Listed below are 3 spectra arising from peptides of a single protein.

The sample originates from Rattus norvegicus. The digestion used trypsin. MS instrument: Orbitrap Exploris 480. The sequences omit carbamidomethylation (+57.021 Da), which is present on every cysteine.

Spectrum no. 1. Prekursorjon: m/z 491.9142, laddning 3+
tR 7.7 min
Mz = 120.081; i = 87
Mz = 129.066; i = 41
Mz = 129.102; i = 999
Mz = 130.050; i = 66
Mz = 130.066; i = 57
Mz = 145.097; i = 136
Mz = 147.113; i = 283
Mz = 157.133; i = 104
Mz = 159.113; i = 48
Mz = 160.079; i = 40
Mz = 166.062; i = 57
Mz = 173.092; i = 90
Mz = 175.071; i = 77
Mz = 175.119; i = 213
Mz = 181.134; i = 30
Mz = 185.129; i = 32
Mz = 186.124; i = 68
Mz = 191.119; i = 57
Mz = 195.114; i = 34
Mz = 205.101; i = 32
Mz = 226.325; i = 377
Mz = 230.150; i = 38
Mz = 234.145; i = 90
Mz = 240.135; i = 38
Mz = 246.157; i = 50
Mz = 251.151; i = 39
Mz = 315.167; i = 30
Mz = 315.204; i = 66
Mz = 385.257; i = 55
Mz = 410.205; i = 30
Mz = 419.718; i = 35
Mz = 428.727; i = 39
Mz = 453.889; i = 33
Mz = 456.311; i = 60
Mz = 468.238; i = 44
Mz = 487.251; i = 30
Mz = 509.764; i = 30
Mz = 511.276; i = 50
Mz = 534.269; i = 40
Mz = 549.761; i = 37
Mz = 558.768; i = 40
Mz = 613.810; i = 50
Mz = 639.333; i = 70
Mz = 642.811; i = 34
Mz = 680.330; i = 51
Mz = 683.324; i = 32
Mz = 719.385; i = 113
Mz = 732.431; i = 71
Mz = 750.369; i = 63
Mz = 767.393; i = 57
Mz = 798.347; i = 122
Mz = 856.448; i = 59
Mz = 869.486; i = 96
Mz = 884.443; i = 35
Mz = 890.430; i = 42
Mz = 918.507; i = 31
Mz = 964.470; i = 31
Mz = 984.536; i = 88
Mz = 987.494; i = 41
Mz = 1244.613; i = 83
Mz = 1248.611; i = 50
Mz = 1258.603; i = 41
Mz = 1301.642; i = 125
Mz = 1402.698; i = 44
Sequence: ATGKEMHGKNWSK
Confidence: 99%
Also possible: n/a
Explained peaks: 147.113 [y1] | 234.145 [y2] | 534.269 [y4] | 719.385 [y6] | 856.448 [y7] | 428.727 [y7^2] | 987.494 [y8] | 558.768 [y9^2] | 1244.613 [y10] | 1301.642 [y11] | 1402.698 [y12] | 468.238 [y12^3] | 173.092 [b2] | 487.251 [b5] | 129.102 [y1-18] | 419.718 [y7-18^2] | 549.761 [y9-18^2] | 613.810 [y10-18^2] | 642.811 [y11-17^2] | 145.097 [a2] | 315.167 [int. GKE]

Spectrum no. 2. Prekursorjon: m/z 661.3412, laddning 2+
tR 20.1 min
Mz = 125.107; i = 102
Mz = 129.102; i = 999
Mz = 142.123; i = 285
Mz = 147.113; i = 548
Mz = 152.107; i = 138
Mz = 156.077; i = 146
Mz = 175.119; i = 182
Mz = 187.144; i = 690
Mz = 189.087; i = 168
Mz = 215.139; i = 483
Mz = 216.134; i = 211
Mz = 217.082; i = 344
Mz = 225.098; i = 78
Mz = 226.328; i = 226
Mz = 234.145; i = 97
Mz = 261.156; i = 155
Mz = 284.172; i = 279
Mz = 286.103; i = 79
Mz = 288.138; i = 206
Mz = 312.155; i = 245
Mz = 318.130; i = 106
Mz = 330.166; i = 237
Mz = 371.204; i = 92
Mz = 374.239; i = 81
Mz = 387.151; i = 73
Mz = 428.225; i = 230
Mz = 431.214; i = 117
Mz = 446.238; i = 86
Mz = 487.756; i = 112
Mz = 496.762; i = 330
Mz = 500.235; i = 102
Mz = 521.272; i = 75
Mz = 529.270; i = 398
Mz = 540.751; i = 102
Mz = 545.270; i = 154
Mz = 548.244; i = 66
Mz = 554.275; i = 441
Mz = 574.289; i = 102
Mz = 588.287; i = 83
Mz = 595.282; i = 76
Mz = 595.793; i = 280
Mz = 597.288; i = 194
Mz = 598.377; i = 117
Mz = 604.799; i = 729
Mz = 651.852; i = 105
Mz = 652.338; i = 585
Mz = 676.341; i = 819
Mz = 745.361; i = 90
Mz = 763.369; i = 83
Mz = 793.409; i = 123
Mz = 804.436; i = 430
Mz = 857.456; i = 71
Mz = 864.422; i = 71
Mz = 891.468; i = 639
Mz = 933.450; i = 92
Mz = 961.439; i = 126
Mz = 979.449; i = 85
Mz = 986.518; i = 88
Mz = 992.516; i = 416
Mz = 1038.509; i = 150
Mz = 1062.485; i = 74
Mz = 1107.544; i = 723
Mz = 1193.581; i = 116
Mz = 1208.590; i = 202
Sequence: LTDTSKFTGSHK
Confidence: 99%
Also possible: n/a
Explained peaks: 147.113 [y1] | 284.172 [y2] | 371.204 [y3] | 428.225 [y4] | 529.270 [y5] | 676.341 [y6] | 804.436 [y7] | 891.468 [y8] | 446.238 [y8^2] | 992.516 [y9] | 496.762 [y9^2] | 1107.544 [y10] | 554.275 [y10^2] | 1208.590 [y11] | 604.799 [y11^2] | 215.139 [b2] | 330.166 [b3] | 431.214 [b4] | 793.409 [b7] | 1038.509 [b10] | 588.287 [b11^2] | 129.102 [y1-18] | 487.756 [y9-18^2] | 545.270 [y10-18^2] | 595.793 [y11-18^2] | 312.155 [b3-18] | 500.235 [b5-18] | 187.144 [a2] | 652.338 [precursor-18^2] | 189.087 [int. TS] | 216.134 [int. SK] | 217.082 [int. TD] | 225.098 [int. SH] | 318.130 [int. TDT]

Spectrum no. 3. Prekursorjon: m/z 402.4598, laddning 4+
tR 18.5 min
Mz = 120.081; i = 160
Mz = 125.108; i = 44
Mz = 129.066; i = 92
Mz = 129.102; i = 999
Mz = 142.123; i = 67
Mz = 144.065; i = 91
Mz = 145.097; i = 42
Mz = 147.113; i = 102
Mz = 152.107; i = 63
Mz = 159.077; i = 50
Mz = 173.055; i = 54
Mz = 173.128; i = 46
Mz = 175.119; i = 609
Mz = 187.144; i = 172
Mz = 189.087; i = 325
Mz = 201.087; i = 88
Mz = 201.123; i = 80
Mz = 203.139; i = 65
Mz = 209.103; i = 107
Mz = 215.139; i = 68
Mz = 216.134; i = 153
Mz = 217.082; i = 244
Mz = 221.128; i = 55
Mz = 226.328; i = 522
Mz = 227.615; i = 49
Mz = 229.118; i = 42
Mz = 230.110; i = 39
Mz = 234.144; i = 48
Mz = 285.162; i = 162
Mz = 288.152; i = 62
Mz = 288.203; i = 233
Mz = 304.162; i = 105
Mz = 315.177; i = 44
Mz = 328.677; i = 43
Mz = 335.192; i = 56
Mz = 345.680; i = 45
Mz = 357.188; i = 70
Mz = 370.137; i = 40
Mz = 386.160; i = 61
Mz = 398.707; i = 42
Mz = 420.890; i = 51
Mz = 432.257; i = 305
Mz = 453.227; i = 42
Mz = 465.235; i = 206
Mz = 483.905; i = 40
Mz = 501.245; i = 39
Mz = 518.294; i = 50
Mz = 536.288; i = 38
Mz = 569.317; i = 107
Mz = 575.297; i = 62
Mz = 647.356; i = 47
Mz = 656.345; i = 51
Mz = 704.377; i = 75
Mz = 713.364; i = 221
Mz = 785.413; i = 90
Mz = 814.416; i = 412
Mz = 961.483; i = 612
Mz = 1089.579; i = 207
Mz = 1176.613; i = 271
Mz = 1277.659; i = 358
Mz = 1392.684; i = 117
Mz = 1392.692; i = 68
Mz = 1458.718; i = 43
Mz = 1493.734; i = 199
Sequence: LTDTSKFTGSHKER
Confidence: 99%
Also possible: n/a
Explained peaks: 175.119 [y1] | 304.162 [y2] | 432.257 [y3] | 569.317 [y4] | 285.162 [y4^2] | 656.345 [y5] | 328.677 [y5^2] | 713.364 [y6] | 357.188 [y6^2] | 814.416 [y7] | 961.483 [y8] | 1089.579 [y9] | 1176.613 [y10] | 1277.659 [y11] | 1392.684 [y12] | 1493.734 [y13] | 215.139 [b2] | 398.707 [y7-18^2] | 536.288 [y9-18^2] | 187.144 [a2] | 159.077 [int. TG] | 189.087 [int. TS] | 216.134 [int. SK] | 217.082 [int. TD] | 120.081 [imm. F]

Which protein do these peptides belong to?
Tubulin polymerization-promoting protein (Tppp, D3ZQL7).

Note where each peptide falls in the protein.
ATGKEMHGKNWSK (65-77), LTDTSKFTGSHK (165-176), LTDTSKFTGSHKER (165-178).

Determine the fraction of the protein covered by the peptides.
Coverage 12% (27/218 residues).